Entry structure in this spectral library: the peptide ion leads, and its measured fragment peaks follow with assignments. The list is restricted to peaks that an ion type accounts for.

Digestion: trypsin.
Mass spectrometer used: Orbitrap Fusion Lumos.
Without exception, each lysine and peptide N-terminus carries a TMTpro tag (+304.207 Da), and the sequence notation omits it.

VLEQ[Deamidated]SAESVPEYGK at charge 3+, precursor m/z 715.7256
[199.11:172] internal-PE-CO
[201.09:55] internal-AE
[227.10:210] internal-PE
[270.11:144] internal-Q[Deamidated]SA-H2O
[288.12:65] internal-Q[Deamidated]SA
[305.21:161] whole tag
[376.29:70] a1
[390.17:74] internal-PEY
[404.28:249] b1
[449.25:290] y5^2+
[451.32:286] y1
[508.34:551] y2
[517.37:277] b2
[646.41:389] b3
[671.40:590] y3
[775.45:381] b4
[800.45:170] y4
[844.47:263] b5-H2O
[862.49:290] b5
[897.50:1000] y5
[915.51:74] b6-H2O
[933.52:233] b6
[1062.56:159] b7
[1131.58:385] b8-H2O
[1149.60:121] b8
[1230.65:81] b9-H2O
Probability correct: 99%